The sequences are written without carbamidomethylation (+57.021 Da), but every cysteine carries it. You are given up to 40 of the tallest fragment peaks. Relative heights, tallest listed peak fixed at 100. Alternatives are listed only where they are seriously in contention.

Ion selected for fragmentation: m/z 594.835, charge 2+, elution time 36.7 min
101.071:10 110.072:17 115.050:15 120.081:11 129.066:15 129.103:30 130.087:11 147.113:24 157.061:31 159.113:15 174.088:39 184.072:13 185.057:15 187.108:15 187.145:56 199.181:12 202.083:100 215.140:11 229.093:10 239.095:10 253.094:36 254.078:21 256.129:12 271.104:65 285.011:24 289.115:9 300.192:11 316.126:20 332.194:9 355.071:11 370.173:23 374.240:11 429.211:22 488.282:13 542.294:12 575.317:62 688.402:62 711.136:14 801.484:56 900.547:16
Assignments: y1 +K at 147.113, y3 +NL at 374.240, y4 +N at 488.282, y5 +S at 575.317, y6 +I at 688.402, y7 +L at 801.484, y8 +V at 900.547, b2 +NS at 202.083, b3 +S at 289.115, y1-H2O at 129.103, y1-NH3 at 130.087, b2-H2O at 184.072, b2-NH3 at 185.057, b3-H2O at 271.104, b4-H2O at 370.173, a2 at 174.088, int. SV-CO at 159.113, int. SV at 187.108, int. NN at 229.093, int. SVL at 300.192, int. SNN at 316.126, int. ISNN at 429.211
First choice: NSSVLISNNLK (almost certain)
Mods: none
Molecular formula: C50H89N15O18
Matched intensity: 66%
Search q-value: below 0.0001
Precursor neutral mass: 1187.655 Da
Order not shown by the fragments: N1-S2, N9-L10

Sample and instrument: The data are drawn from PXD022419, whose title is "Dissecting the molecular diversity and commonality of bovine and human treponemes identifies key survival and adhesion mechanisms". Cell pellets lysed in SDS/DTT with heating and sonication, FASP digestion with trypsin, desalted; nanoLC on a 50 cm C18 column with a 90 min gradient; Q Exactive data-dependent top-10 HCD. Sample details: material: cell pellet. Peptides were generated by digestion with trypsin. These spectra were measured on Q Exactive.